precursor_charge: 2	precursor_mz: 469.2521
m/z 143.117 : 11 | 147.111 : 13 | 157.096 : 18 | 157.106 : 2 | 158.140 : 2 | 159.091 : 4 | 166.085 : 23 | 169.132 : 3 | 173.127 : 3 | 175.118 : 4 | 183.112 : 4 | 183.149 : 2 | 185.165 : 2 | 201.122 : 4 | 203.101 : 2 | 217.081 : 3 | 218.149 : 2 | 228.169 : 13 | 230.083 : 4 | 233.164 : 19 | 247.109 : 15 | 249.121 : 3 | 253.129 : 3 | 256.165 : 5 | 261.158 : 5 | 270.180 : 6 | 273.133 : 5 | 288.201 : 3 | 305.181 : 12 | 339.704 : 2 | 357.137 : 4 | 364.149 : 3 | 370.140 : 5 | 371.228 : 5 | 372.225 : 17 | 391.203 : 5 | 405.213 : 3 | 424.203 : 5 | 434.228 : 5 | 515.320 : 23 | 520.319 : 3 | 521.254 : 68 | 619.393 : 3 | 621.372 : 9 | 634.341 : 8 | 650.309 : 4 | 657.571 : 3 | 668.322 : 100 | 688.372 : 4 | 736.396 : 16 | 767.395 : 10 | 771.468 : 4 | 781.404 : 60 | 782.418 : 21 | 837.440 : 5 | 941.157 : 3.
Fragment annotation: y6 (668.322); y5 (521.254); y7 (781.404); internal LF-CO (233.164); b2 (157.096); y1 (147.111); y3 (305.181); b3 (270.180); internal LF (261.158); y7^2+ (391.203); y4 (434.228); y6-H2O (650.309); y2-NH3 (201.122); internal SE (217.081); internal FSE (364.149); y2 (218.149)
Possible identities:
1. GVLFSESAK, firm, 99%
Formula: C42H68N10O14; Calculated monoisotopic mass: 936.4916 Da; Error: -2.1 ppm; Matched intensity: 55%; Protein match: Methylcrotonoyl-CoA carboxylase beta chain, mitochondrial (MCCC2, Q9HCC0); Organism: Homo sapiens; Specificity: one end was not made by the enzyme; Stretches of unproven order: G1-V2

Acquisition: The sample was sourced from Homo sapiens. HCT116 cells, doxorubicin 1 µM and biotin 50 µM for 24 h, RIPA lysis, streptavidin bead enrichment of biotinylated proteins, on-bead trypsin digestion, label-free LC-MS/MS on Q Exactive (HCD). Protease: trypsin. The instrument in this experiment was Q Exactive. Processing: isotope clusters collapsed and converted to charge 1; other peaks left as measured.